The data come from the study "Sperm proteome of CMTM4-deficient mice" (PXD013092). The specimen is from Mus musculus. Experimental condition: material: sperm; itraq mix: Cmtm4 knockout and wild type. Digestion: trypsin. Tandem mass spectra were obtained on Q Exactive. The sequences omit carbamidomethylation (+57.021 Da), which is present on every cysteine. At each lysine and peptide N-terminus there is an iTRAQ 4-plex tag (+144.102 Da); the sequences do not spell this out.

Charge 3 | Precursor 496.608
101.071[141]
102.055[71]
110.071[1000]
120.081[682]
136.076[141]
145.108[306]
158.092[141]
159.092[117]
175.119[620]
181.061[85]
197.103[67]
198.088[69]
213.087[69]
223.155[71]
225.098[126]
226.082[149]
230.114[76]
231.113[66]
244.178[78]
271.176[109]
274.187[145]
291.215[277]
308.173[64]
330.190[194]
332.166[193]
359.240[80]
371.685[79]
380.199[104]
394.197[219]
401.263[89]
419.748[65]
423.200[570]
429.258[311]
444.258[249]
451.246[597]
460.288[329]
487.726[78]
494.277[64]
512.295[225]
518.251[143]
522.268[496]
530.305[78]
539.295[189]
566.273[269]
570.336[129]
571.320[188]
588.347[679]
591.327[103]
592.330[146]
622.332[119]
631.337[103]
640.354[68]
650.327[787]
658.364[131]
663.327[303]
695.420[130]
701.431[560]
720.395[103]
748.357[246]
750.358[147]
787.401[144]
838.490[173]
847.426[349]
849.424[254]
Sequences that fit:
1. YDVQHLQTALR - 0.99
Modifications: only the fixed ones; Molecular formula: C63[13C]3H106N19[15N]O19; Intensity explained: 50%; Backbone bonds with an ion: 9 of 10; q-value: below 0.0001; Taxon: Mus musculus; Measured neutral mass: 1486.802 Da
Fragment assignments:
175.119: y1
359.240: y3
460.288: y4
588.347: y5
701.431: y6
838.490: y7
419.748: y7 2+
308.173: b1
423.200: b2
522.268: b3
650.327: b4
394.197: b5 2+
158.092: y1-NH3
271.176: y2-NH3
570.336: y5-H2O
571.320: y5-NH3
494.277: a3
622.332: a4
230.114: internal QT
101.071: Q immonium
110.071: H immonium
136.076: Y immonium
145.108: tag ion